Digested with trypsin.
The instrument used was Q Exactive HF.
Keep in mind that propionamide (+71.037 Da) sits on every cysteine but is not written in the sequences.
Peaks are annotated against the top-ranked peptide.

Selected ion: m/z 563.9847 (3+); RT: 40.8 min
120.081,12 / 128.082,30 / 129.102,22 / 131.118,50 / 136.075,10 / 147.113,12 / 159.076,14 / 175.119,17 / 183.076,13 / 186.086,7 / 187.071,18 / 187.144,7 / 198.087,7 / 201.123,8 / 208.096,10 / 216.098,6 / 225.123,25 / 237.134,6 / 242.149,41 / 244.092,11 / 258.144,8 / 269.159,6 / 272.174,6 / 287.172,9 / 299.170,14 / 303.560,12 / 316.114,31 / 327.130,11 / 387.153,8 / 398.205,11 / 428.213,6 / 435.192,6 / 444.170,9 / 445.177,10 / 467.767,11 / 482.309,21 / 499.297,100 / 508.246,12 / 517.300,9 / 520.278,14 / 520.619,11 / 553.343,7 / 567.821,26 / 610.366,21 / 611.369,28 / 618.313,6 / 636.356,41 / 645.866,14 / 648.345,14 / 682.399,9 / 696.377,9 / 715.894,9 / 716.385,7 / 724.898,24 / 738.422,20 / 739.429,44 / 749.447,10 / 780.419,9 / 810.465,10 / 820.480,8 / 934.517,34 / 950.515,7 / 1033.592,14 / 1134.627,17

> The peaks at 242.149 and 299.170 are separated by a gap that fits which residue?
Difference 57.021, in line with glycine (G) (residue mass 57.021).

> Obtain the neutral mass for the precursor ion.
First m/z − 1.00728, then × 3: 1688.932 Da.

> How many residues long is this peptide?
17 residues long.

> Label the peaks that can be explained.
175.119: y1
499.297: y5
636.356: y6
749.447: y7
820.480: y8
934.517: y9
467.767: y9^2+
1033.592: y10
517.300: y10^2+
1134.627: y11
567.821: y11^2+
645.866: y13^2+
724.898: y15^2+
242.149: b2
299.170: b3
715.894: y15-18^2+
716.385: y15-17^2+
780.419: y16-17^2+
225.123: b2-17
738.422: b8-18
159.076: internal GT
186.086: internal QG
198.087: internal GTG-18
201.123: internal VT
216.098: internal GTG
258.144: internal TGV

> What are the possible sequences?
1) LQGTGVTVNALHPGVAR: 99%

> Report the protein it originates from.
Retinol dehydrogenase 13 (RDH13, A0AAA9SGR5), residues 218 to 234.